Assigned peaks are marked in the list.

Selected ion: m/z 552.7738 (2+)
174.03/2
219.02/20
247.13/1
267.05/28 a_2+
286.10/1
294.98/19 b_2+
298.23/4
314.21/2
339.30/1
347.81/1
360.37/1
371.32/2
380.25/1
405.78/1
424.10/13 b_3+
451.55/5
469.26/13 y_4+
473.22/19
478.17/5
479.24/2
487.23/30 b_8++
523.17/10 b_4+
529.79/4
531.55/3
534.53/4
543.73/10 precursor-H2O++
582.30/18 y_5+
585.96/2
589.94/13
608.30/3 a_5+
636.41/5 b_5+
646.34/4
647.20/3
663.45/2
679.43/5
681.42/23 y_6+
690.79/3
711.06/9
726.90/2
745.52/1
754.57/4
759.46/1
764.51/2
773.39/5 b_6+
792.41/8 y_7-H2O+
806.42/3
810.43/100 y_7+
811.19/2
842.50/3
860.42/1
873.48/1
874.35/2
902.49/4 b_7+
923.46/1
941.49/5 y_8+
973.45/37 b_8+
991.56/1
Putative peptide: YMEVIHEAI (0.99)
Modifications: none; Formula: C50H77N11O15S; Monoisotopic mass: 1103.5321 Da; Precursor error: +0.8 ppm; Bonds covered: 8 of 8; Source protein: Aminotransferase, class V (NWMN_1616, A0A0H3K8Z8); Protein positions: 378-386; Measured neutral mass: 1103.533 Da; Residues the ladder does not order: none

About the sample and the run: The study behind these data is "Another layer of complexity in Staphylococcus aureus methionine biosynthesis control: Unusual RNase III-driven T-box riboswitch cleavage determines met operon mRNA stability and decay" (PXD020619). Sample species: Staphylococcus aureus subsp. aureus str. Newman. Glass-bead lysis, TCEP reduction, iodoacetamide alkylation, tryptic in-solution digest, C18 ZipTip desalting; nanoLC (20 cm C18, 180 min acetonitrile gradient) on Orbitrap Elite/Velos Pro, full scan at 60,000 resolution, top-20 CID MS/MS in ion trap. Experimental condition: strain: Newman; material: cells; medium: chemically defined medium without methionine; treatment: methionine addition after methionine deprivation; dose: 10 mM methionine. Protease used: trypsin. Fragment masses are of low resolution, good to about 0.5 m/z.